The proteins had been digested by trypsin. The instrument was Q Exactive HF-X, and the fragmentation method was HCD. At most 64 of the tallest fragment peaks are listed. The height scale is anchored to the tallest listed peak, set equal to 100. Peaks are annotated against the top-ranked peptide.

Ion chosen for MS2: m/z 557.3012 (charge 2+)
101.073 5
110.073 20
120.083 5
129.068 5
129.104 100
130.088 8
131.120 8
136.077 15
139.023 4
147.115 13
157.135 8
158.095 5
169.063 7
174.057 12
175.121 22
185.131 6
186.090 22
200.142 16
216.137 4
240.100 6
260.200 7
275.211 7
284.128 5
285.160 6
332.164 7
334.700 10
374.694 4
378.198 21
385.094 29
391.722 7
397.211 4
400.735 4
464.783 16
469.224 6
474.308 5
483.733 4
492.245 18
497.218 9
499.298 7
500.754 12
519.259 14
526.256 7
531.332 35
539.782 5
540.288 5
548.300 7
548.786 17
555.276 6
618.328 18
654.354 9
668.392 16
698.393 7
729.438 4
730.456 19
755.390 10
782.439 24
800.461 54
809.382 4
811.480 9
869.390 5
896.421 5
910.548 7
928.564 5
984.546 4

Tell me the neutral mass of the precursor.
First m/z − 1.00728, then × 2: 1112.588 Da.

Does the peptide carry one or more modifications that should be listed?
Yes. The peptide carries the following: dioxidation on W2.

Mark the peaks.
y(1) +R = 175.121 | y(4) +SVI = 474.308 | y(5) +G = 531.332 | y(6) +H = 668.392 | y(6)++ = 334.700 | y(7) +N = 782.439 | y(7)++ = 391.722 | y(8)++ +W(diox) = 500.754 | b(2) +LW(diox) = 332.164 | y(1)-NH3 = 158.095 | y(8)-NH3++ = 492.245 | precursor-H2O++ = 548.300 | precursor-NH3++ = 548.786 | imm(H) = 110.073

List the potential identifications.
LW(diox)NHGSVIR 0.90

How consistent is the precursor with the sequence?
A theoretical m/z of 557.2936 puts the error at +13.6 ppm.

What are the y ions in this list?
y1, y4, y5, y6, y7 and y8.

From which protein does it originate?
Decarboxylating 6-phosphogluconate dehydrogenase (gnd, A0AB35G114, Leuconostoc gelidum), residues 210 to 218.